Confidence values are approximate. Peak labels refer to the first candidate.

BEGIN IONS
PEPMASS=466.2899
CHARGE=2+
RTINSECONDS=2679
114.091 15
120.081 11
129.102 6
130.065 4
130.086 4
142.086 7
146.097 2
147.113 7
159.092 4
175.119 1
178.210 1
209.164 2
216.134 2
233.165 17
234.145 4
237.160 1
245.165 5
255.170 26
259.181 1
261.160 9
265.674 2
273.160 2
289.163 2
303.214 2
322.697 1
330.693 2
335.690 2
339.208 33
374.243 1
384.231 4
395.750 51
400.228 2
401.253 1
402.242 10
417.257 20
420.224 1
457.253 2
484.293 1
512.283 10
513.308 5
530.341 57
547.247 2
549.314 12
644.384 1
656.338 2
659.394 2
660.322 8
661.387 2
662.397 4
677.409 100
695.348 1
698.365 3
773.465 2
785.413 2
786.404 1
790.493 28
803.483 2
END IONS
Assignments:
y5+	677.409
y4+	530.341
y6++	395.750
y5++	339.208
y6+	790.493
b2+	255.170
y3+	417.257
internal IF-CO	233.165
a1+	114.091
imm. F	120.081
b3+	402.242
internal IF	261.160
y1+	147.113
b1+	142.086
y1-H2O+	129.102
b3-H2O+	384.231
y1-NH3+	130.086
y3-NH3+	400.228
y4++	265.674
y6-NH3+	773.465
y5-NH3++	330.693
y2+	303.214
b2-H2O+	237.160
a3+	374.243
First choice: (ac)-VIFLNRK
Conf.: 80%
Measured neutral mass: 930.565 Da

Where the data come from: Recorded for this sample: run type: standard; material: synthetic tryptic peptide pool. Fragment spectra were generated by HCD and measured on Orbitrap Fusion ETD. Material: synthetic peptides.